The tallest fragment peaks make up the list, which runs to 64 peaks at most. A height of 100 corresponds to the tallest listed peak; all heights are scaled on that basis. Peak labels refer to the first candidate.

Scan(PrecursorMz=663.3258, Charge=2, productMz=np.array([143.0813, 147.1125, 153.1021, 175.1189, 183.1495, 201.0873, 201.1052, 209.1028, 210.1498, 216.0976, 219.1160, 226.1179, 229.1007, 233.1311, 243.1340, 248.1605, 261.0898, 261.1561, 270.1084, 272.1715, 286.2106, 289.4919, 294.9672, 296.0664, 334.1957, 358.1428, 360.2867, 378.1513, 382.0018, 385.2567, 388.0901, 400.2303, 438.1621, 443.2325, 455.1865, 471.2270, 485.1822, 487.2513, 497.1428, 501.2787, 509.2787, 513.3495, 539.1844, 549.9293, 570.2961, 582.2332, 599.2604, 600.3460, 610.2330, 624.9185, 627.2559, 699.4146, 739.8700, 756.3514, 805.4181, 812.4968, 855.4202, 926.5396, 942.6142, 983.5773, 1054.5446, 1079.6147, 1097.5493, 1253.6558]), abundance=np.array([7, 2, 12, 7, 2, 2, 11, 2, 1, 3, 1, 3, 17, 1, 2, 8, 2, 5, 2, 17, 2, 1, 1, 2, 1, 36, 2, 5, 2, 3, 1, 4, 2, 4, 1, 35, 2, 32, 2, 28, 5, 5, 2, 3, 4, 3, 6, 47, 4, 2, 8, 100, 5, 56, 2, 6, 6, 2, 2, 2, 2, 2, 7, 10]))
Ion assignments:
y1	147.1125
a2	201.1052
b2	229.1007
y2	261.1561
int. PGD	270.1084
b3	358.1428
a4	443.2325
b4	471.2270
y4	487.2513
b5	570.2961
y7	756.3514
y8	855.4202
y10	1097.5493
Best hit: PMEIVPGDPENK
Probability: 99%
Molecular formula: C57H92N14O20S
Matched intensity: 39%
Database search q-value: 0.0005
Source protein: tRNA (adenine(58)-N(1))-methyltransferase non-catalytic subunit TRM6 (Trmt6, Q8CE96)

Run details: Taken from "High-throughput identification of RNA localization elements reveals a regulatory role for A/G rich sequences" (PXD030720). organism=Mus musculus. Conditions of this sample: material: RNA pull-down eluate from differentiated neuronal cell lysate; extract: desthiobiotinylated RNA affinity purification. The peptides come from proteins digested with trypsin. Run on Q Exactive HF. Charge deconvolution was applied to those fragments whose charge was readable.